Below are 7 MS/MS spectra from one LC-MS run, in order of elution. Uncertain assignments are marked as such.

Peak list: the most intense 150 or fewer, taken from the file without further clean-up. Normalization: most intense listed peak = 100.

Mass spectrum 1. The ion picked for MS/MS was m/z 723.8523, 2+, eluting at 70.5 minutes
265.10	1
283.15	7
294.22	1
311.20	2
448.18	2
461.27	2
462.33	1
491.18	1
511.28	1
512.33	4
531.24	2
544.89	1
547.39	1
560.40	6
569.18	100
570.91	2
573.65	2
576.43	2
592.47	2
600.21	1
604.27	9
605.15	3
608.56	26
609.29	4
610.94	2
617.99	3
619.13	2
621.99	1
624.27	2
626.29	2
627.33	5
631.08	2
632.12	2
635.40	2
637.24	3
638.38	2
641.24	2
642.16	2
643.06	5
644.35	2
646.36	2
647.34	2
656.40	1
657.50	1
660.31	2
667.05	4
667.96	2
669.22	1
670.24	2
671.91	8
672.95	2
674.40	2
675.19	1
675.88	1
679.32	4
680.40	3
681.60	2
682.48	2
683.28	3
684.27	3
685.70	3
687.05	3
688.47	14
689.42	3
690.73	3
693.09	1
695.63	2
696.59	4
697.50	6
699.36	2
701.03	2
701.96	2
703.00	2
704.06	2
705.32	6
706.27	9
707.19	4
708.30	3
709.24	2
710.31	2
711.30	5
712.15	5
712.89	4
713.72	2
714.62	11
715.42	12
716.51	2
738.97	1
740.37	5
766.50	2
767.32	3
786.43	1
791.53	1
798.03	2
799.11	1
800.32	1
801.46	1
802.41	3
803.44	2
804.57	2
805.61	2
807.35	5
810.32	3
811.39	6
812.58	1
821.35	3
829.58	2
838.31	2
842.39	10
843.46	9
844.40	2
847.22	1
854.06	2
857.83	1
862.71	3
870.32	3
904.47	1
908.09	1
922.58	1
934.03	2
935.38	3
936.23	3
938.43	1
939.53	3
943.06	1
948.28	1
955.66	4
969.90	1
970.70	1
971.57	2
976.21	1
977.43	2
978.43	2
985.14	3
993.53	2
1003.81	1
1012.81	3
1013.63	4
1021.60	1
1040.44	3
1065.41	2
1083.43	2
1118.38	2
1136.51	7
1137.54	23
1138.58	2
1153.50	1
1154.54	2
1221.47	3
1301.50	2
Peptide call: DDPYIYAFNSLK isolated at M+1
Conf.: 50%
Fragment annotation:
- y4, 461.27
- b5, 604.27
- b5 isotope, 605.15
- y5 or y10²⁺, 608.56
- precursor-H2O²⁺, 714.62
- b6, 767.32
- y7, 842.39
- y8, 955.66

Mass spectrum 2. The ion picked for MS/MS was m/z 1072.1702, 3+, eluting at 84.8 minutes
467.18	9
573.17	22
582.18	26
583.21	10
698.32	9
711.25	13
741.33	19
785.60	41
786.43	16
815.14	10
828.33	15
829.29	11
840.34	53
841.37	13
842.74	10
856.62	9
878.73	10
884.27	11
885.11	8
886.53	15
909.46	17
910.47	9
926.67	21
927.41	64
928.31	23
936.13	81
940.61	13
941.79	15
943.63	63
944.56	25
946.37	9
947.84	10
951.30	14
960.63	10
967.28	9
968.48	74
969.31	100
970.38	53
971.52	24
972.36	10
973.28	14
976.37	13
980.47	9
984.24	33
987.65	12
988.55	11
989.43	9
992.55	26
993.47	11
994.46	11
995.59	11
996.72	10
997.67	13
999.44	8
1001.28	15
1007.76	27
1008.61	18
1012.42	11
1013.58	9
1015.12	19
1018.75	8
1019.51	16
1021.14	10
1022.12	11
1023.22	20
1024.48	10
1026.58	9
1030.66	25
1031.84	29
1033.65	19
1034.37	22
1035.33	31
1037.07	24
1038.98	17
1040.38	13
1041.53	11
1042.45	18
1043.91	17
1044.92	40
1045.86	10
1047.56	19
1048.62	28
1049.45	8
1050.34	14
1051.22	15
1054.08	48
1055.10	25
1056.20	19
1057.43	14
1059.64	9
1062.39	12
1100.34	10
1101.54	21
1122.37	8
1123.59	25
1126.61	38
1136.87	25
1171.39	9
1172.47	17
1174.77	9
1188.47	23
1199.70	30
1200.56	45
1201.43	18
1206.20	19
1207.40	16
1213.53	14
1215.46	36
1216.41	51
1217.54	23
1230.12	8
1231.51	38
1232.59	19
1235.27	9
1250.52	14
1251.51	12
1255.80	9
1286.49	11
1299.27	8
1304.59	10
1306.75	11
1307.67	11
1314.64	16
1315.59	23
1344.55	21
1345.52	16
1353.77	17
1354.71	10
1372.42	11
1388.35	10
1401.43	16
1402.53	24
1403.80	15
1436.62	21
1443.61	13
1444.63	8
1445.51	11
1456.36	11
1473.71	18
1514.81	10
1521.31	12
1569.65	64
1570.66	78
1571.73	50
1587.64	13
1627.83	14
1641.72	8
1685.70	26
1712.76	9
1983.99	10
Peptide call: MVAVQSNNVSAVNEALNELYVEEEDYER
Conf.: 99%
Error: +3.6 ppm | Matched intensity: 31%
Fragment annotation:
- y3, 467.18
- y4, 582.18
- y4 isotope, 583.21
- y5, 711.25
- y6, 840.34
- y6 isotope, 841.37
- y14²⁺, 886.53
- b18²⁺, 936.13
- y7, 969.31
- y7 isotope, 970.38
- b19²⁺, 992.55
- b11, 1101.54
- b21²⁺, 1123.59
- b12, 1200.56
- b12 isotope, 1201.43
- y9-H2O, 1213.53
- y9, 1231.51
- y9 isotope, 1232.59
- b13, 1314.64
- y10, 1344.55
- y10 isotope, 1345.52
- b14, 1443.61
- b14 isotope, 1444.63
- b26²⁺, 1456.36
- y11, 1473.71
- b15, 1514.81
- y12-H2O, 1569.65
- y12-NH3, 1570.66
- y12-NH3 isotope, 1571.73
- y12, 1587.64
- b16, 1627.83
- b19, 1983.99

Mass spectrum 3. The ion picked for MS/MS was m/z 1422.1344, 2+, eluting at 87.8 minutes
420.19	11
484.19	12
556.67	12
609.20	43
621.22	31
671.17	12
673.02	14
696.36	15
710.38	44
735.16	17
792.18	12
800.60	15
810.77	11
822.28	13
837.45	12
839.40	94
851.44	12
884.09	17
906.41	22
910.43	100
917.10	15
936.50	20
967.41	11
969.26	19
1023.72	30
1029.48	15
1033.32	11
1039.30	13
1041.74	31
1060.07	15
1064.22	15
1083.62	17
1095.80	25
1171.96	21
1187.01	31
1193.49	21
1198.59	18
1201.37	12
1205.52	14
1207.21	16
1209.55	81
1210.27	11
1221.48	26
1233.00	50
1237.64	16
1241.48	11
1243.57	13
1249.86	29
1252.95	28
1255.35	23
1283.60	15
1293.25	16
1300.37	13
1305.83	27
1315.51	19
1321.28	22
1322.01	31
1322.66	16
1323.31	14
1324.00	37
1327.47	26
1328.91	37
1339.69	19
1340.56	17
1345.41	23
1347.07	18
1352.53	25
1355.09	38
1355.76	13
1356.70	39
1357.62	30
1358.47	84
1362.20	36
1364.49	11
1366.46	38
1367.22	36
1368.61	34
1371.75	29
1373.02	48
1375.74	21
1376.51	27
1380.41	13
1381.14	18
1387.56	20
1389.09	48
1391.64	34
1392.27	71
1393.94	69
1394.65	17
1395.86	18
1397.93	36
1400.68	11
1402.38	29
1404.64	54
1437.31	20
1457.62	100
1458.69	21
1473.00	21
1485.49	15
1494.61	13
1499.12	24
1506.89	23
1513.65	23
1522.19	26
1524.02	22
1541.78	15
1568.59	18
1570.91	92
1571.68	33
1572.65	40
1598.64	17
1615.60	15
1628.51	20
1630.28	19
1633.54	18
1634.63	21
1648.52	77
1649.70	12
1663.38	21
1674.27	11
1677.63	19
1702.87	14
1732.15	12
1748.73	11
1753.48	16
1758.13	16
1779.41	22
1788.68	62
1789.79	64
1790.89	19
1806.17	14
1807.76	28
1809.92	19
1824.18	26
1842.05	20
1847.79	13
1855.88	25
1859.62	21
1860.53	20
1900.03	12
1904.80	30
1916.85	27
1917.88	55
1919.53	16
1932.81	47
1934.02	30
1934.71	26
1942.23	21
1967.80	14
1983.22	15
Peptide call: VSC[Carbamidomethyl]YVSDDGASMLTFDALAETSEFAR isolated at M+1
Conf.: 90%
Could also be: VSC[Carbamidomethyl]YVSDDGAAM[Oxidation]LTFDALAETSEFAR isolated at M+1, 10%
Another sequence also explains some of the peaks.
Matched intensity: 24%
Fragment annotation, assuming the first:
- y5 or b5, 609.20
- b6, 696.36
- y6, 710.38
- y7, 839.40
- y15²⁺, 851.44
- y8, 910.43
- y11, 1209.55
- y24²⁺, 1328.91
- y12, 1356.70
- y12 isotope, 1357.62
- y13, 1457.62
- y13 isotope, 1458.69
- y14, 1570.91
- b15-H2O, 1615.60
- b16, 1748.73
- y16, 1788.68
- y16 isotope, 1789.79
- y18, 1916.85
- b18, 1932.81

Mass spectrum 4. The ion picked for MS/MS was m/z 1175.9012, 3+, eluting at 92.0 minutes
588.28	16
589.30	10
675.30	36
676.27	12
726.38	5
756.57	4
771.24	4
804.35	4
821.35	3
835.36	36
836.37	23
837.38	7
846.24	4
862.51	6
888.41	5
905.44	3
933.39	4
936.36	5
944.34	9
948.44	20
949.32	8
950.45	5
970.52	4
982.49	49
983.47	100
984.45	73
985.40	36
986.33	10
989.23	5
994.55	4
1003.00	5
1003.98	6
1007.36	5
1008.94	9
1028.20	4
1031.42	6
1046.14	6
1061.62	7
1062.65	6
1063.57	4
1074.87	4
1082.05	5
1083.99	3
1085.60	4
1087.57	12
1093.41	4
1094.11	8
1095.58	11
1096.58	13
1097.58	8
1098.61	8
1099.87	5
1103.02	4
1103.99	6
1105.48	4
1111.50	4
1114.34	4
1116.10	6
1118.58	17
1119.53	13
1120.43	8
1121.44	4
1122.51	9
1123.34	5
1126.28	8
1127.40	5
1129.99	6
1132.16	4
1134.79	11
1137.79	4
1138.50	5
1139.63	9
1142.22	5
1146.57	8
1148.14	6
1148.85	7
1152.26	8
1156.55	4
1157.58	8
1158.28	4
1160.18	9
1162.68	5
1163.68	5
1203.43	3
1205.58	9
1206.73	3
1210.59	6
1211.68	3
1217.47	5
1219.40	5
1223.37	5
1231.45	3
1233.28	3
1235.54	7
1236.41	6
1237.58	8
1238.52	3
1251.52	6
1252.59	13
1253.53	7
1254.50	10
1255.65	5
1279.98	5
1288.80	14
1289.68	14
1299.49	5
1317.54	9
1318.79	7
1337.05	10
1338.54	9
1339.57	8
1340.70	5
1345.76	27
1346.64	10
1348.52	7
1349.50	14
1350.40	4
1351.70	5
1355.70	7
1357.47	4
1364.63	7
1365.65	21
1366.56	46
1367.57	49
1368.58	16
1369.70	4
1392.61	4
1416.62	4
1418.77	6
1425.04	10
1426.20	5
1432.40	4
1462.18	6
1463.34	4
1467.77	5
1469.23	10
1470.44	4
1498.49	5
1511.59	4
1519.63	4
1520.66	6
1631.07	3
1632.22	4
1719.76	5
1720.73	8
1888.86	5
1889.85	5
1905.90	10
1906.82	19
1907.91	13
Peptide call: FVPSVEGQLC[Carbamidomethyl]SIC[Carbamidomethyl]ELSVVGADASGLLC[Carbamidomethyl]SPTQSR isolated at M+2
Conf.: 90%
Matched intensity: 19%
Fragment annotation:
- y5, 588.28
- y6, 675.30
- y6 isotope, 676.27
- y7, 835.36
- y7 isotope, 836.37
- b17-H2O²⁺, 944.34
- y8, 948.44
- y8 isotope, 949.32
- y9, 1061.62
- y9 isotope, 1062.65
- y21²⁺, 1103.99
- y10, 1118.58
- y10 isotope, 1119.53
- b22²⁺, 1160.18
- y11, 1205.58
- y11 isotope, 1206.73
- b25²⁺, 1288.80
- b12, 1317.54
- y15, 1519.63
- b15, 1719.76
- b17, 1905.90

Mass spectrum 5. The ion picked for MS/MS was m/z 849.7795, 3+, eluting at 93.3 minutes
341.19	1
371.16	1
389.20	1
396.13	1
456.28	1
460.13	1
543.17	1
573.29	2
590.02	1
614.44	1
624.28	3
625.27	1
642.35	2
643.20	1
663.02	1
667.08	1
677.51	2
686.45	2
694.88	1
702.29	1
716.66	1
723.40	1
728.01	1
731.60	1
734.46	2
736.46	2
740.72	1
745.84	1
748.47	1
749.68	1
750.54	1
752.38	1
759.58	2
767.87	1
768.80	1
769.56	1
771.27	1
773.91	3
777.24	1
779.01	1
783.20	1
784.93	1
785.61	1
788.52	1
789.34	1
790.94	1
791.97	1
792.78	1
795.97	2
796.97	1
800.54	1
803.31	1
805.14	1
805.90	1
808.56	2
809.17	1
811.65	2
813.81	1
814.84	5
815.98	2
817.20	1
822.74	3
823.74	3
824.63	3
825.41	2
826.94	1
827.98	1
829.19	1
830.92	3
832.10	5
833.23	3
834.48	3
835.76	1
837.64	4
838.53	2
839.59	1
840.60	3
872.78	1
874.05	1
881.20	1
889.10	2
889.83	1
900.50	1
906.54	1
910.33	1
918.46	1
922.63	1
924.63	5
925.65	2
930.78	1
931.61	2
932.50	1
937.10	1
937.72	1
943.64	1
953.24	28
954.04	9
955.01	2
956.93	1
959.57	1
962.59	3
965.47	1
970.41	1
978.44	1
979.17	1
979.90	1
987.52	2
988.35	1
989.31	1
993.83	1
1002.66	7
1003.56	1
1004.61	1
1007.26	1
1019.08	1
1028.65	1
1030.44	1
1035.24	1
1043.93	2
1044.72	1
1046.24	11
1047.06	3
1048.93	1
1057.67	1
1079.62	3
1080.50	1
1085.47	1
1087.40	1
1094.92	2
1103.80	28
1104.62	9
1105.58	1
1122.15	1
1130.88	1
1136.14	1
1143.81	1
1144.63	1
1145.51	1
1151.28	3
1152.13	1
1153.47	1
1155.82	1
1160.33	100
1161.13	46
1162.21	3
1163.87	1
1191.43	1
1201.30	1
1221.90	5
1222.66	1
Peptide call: NILDSVGAEADEEKLEFLLAELK isolated at M+1
Conf.: 99%
Matched intensity: 48%
Fragment annotation:
- y5, 573.29
- b6-H2O, 624.28
- b6-H2O isotope, 625.27
- b6, 642.35
- b6 isotope, 643.20
- y21³⁺, 773.91
- y14²⁺, 824.63
- y15²⁺, 889.10
- y16²⁺, 924.63
- y17²⁺, 953.24
- y8, 962.59
- b18²⁺, 987.52
- y18²⁺, 1002.66
- y19²⁺, 1046.24
- b20²⁺, 1079.62
- y20²⁺, 1103.80
- y21-H2O²⁺, 1151.28
- y21²⁺, 1160.33

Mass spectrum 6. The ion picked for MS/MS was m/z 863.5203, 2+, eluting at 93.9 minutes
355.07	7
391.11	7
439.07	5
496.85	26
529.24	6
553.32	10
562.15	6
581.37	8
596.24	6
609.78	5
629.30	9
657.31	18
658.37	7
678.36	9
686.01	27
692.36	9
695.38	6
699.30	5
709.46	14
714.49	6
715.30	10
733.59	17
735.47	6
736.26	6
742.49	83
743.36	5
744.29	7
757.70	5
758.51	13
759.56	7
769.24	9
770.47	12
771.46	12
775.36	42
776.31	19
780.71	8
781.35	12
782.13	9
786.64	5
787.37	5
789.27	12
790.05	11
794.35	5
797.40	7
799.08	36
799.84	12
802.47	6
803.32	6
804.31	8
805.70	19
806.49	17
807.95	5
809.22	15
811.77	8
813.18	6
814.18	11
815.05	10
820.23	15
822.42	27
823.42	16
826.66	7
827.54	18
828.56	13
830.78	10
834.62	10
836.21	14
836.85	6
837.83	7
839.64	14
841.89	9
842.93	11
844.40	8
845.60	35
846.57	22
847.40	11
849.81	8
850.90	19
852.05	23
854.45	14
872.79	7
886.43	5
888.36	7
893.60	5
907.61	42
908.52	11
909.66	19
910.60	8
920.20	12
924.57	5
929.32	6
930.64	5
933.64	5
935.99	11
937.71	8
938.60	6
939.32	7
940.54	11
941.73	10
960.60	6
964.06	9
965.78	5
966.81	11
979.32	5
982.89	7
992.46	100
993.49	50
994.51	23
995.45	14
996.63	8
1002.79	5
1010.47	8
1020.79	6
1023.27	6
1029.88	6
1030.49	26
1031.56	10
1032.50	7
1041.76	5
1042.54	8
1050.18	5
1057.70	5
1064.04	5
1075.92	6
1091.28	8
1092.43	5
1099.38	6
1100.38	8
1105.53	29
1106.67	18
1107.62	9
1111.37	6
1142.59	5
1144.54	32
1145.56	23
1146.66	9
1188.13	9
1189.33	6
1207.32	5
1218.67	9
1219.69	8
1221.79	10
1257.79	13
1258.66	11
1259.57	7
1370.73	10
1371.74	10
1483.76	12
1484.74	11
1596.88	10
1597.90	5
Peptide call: LQILLNPLQVFELGK isolated at M+1
Conf.: 99%
Matched intensity: 18%
Fragment annotation:
- a5, 553.32
- b5, 581.37
- b6-NH3, 678.36
- y12²⁺, 686.01
- y6, 692.36
- b6, 695.38
- y13²⁺, 742.49
- y7-H2O, 802.47
- y8, 933.64
- y9, 1030.49
- y9 isotope, 1031.56
- y10, 1144.54
- y10 isotope, 1145.56
- y11, 1257.79
- y11 isotope, 1258.66
- y12, 1370.73
- y12 isotope, 1371.74
- y13, 1483.76
- y13 isotope, 1484.74

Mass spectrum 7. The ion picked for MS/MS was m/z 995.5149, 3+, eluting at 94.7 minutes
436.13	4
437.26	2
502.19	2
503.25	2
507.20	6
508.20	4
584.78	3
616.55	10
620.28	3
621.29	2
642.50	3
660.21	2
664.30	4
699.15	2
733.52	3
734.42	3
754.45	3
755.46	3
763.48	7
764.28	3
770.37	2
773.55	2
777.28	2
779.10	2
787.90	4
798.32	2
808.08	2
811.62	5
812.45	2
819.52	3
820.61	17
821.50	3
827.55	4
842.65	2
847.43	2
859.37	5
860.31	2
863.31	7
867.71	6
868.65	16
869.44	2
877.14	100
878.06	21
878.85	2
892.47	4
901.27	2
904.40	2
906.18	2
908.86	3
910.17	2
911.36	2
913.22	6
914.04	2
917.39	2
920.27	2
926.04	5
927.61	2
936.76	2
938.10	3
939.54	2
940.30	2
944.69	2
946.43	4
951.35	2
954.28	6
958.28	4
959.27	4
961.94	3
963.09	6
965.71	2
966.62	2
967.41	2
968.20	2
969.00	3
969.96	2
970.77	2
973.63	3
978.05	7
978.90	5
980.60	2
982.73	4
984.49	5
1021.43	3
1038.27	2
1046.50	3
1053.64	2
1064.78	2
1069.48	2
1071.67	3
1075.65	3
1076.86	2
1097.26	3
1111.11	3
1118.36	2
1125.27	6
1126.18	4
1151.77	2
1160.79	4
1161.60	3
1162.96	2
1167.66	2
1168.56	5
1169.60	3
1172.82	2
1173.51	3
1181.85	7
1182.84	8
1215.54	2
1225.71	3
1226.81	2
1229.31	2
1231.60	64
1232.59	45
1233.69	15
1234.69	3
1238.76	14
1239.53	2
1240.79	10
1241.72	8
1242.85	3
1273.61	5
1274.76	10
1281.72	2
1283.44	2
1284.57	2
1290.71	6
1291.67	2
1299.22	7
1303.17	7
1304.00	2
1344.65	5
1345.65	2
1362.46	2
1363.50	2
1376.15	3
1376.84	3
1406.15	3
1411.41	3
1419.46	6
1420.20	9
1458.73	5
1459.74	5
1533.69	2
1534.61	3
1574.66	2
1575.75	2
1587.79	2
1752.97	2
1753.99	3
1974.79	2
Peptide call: GGLEEIRNEAVDLENIPIEEVFEQLK isolated at M+1
Conf.: 98%
Matched intensity: 38%
Fragment annotation:
- y10²⁺, 616.55
- y5, 664.30
- b7, 755.46
- b15²⁺, 820.61
- b16²⁺, 877.14
- y7, 892.47
- y8, 1021.43
- b19²⁺, 1046.50
- b20²⁺, 1111.11
- b11, 1168.56
- b11 isotope, 1169.60
- y10, 1231.60
- y10 isotope, 1232.59
- y21-H2O²⁺, 1240.79
- y11, 1344.65
- y11 isotope, 1345.65
- y12, 1458.73
- y12 isotope, 1459.74

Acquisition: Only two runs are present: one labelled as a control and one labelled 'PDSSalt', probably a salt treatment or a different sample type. The sample was digested using trypsin. The technique used to fragment the peptides was CID. Fragments were measured at unit resolution, so match them within 0.5 m/z.